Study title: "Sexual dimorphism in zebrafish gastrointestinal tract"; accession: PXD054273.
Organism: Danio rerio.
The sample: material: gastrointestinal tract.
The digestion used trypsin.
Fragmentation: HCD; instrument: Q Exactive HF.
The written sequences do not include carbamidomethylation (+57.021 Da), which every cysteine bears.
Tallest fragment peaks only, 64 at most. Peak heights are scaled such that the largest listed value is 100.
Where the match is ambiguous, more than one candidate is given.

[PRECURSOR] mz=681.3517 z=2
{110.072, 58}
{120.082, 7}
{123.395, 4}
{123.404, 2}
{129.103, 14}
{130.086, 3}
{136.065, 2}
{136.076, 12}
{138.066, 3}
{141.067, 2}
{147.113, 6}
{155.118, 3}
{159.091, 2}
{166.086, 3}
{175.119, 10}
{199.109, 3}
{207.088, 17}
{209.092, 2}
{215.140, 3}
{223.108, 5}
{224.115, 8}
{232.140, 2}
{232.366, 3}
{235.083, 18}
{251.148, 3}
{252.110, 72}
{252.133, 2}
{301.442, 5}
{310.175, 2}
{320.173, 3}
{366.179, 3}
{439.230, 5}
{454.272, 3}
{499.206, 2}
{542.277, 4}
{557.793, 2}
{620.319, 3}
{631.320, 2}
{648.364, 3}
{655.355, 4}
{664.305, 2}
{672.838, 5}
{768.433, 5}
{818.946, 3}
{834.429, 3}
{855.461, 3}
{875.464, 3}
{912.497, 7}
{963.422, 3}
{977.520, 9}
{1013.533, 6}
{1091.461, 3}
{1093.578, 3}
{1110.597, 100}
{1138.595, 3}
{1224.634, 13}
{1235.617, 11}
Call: HNPTGSLLFYGR
P(correct): 99%
PTMs: none
Elemental formula: C62H92N18O17
Calculated monoisotopic mass: 1360.6888 Da
Precursor error: +0.0 ppm
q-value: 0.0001
Taxon: Danio rerio
Observed mass: 1360.689 Da
Order taken from the database: F9-Y10
Explained peaks: 175.12 y1; 232.14 y2; 542.28 y4; 655.36 y5; 768.43 y6; 855.46 y7; 912.50 y8; 1013.53 y9; 1110.60 y10; 1224.63 y11; 252.11 b2; 1093.58 y10-NH3; 235.08 b2-NH3; 224.12 a2; 672.84 precursor-NH3++; 199.11 internal PT; 110.07 imm. H; 120.08 imm. F; 136.08 imm. Y